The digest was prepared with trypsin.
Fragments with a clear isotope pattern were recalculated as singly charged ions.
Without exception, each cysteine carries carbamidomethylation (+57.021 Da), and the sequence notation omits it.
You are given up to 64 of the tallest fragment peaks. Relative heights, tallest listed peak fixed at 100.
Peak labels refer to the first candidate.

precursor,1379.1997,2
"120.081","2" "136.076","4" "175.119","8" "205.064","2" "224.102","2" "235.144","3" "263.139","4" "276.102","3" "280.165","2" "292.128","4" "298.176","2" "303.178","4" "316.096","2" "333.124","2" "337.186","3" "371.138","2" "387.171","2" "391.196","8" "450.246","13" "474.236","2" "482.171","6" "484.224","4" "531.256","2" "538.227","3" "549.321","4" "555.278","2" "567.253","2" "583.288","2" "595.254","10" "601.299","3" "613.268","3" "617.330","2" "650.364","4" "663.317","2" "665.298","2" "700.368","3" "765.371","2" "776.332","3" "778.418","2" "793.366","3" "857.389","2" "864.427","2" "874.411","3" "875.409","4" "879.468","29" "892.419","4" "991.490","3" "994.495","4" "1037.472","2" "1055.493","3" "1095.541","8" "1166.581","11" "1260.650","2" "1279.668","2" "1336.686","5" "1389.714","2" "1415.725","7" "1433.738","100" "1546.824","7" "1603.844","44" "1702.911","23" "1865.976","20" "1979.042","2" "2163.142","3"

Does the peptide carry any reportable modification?
Yes. Present: oxidation on M4.

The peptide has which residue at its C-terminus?
Arginine, written R.

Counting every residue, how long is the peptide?
Its length is 25 residues.

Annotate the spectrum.
175.119: y1 +R
303.178: y2 +Q
450.246: y3 +F
650.364: y5 +TV
778.418: y6 +Q
879.468: y7 +T
994.495: y8 +D
1095.541: y9 +T
1166.581: y10 +A
1279.668: y11 +L
1336.686: y12 +G
1433.738: y13 +P
1546.824: y14 +L
1603.844: y15 +G
1702.911: y16 +V
1865.976: y17 +Y
1979.042: y18 +L
2163.142: y20 +PS
263.139: b2 +VY
391.196: b3 +Q
538.227: b4 +M(+15.99)
595.254: b5 +G
892.419: b8 +PSL
1055.493: b9 +Y
1415.725: y13-H2O
474.236: b4-CH4SO
531.256: b5-CH4SO
874.411: b8-H2O
991.490: b9-CH4SO
1037.472: b9-H2O
235.144: a2
864.427: a8
205.064: internal-M(+15.99)G
276.102: internal-QM(+15.99)
280.165: internal-PSL-H2O
292.128: internal-YQ
298.176: internal-PSL
333.124: internal-QM(+15.99)G
555.278: internal-PGLATD
617.330: internal-PSLYVG
120.081: immonium F
136.076: immonium Y

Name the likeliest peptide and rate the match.
VYQM(+15.99)GPSLYVGLPGLATDTQTVFQR - 99%

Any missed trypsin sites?
Zero.

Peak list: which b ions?
b2, b3, b4, b5, b8 and b9.